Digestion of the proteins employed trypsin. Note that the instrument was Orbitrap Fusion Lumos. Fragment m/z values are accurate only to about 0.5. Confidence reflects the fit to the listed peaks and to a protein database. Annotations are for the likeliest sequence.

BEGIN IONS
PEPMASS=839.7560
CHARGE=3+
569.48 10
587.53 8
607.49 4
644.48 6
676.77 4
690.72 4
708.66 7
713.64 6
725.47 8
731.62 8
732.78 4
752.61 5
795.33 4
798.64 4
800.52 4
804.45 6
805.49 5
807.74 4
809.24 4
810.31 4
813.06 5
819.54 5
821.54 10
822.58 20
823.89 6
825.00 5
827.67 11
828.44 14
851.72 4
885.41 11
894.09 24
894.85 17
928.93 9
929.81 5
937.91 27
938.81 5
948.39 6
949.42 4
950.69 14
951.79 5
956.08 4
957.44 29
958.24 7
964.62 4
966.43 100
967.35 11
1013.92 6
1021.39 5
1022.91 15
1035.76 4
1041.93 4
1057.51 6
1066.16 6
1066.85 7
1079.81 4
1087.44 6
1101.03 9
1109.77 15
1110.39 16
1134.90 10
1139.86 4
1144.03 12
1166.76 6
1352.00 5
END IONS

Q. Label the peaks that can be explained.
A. y5 607.49, y6 708.66, y7 822.58, y9 950.69, y10 1079.81, y11 1166.76, y15++ 795.33, y17++ 894.09, y18++ 937.91, y19++ 966.43, y20++ 1022.91, y22++ 1109.77, b6 587.53, b7 644.48, b8 731.62, b9 828.44, b12 1139.86, b14 1352.00, b23++ 1144.03, b6-H2O 569.48, b8-H2O 713.64, b23-H2O++ 1134.90, b8 isotope 732.78, y9 isotope 951.79

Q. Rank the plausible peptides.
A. DAISSLGSPTPILVSEGANTM[+15.9949]DIGR
Match confidence: confident
Lower-ranked matches: n/a

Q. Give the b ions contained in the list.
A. b6, b7, b8, b9, b12, b14 and b23.

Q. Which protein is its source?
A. 2-hydroxyacyl-CoA lyase (SELMODRAFT_178690, D8SCU7), residues 376 to 400.